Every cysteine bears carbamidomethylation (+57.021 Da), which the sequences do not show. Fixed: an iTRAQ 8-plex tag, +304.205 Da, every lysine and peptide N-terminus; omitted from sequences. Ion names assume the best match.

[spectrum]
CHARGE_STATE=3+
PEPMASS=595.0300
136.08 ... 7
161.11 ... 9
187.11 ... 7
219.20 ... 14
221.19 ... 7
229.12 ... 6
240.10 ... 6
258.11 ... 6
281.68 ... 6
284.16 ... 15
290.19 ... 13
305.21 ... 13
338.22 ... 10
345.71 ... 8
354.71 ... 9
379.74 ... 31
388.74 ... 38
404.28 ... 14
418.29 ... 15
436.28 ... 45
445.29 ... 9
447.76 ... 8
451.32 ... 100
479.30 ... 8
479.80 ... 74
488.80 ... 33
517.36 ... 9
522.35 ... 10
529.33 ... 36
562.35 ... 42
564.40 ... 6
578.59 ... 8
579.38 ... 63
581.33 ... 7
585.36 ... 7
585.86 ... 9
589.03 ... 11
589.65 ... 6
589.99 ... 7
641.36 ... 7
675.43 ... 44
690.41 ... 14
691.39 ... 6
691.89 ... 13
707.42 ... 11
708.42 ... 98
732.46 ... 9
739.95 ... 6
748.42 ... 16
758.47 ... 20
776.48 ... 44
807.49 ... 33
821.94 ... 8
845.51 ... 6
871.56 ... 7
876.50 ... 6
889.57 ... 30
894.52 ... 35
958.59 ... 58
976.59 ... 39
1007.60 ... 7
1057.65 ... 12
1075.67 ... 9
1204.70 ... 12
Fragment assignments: 187.11 is internal-SV; 229.12 is internal-VE; 258.11 is internal-EQ; 281.68 is y2-NH3++; 290.19 is y2++; 305.21 is intact tag; 345.71 is y3-H2O++; 354.71 is y3++; 404.28 is b1; 447.76 is y5++; 451.32 is y1; 562.35 is b3; 579.38 is y2; 589.03 is p-H2O+++; 675.43 is b4; 690.41 is y10++; 691.39 is y3-NH3; 708.42 is y3; 758.47 is b5-H2O; 776.48 is b5; 807.49 is y4; 871.56 is b6-H2O; 876.50 is y5-H2O; 889.57 is b6; 894.52 is y5; 958.59 is b7-H2O; 976.59 is b7; 1007.60 is y6; 1057.65 is b8-H2O; 1075.67 is b8; 1204.70 is b9
Rank 1: VTGITLSVEQK, near certain
Molecular formula: C65[13C]14H139N19[15N]2O24
Calculated mass: 1782.0712 Da
Precursor error: -1.7 ppm
Explained intensity: 61%
Bond coverage: 9 of 10
Residues whose order the peaks leave open: T2-G3

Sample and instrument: Organism of origin: Phaeodactylum tricornutum. Proteins were subjected to digestion with trypsin. MS instrument: LTQ Orbitrap Velos.